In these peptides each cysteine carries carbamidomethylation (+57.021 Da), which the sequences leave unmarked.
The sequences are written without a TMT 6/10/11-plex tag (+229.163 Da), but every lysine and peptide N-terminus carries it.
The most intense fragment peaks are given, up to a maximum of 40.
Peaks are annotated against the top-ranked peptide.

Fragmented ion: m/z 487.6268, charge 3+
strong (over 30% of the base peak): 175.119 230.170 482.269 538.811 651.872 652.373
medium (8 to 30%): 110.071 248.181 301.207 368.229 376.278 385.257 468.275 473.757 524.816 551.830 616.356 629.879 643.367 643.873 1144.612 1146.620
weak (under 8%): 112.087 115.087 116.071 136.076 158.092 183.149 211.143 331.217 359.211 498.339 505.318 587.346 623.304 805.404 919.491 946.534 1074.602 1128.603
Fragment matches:
y1: 175.119
y3: 385.257
y4: 498.339
y7++: 551.830
b1: 359.211
b4++: 482.269
b5++: 538.811
b6++: 587.346
b7++: 643.873
y1-NH3: 158.092
y3-NH3: 368.229
b4-NH3++: 473.757
a1: 331.217
immonium R-NH3: 112.087
intact tag: 230.170
Sequence: ECSKLPLR, very strong, 98%
Modifications: only the fixed ones | Formula: C58[13C]8H115N15[15N]2O17S | Calculated mass: 1459.8587 Da | Precursor mass error: -0.1 ppm | Matched intensity: 44% | Backbone bonds with an ion: 5 of 7 | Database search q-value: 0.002 | Protein match: Isoform C of Fibulin-1 (FBLN1, P23142-4) | Protein positions: 578-585 | Observed mass: 1459.859 Da

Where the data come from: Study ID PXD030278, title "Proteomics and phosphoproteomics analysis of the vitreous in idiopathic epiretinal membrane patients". The sample was prepared from Homo sapiens. The sample: material: vitreous humor. Proteolytic enzyme: trypsin. Mass spectrometer Orbitrap Exploris 480, fragmentation HCD.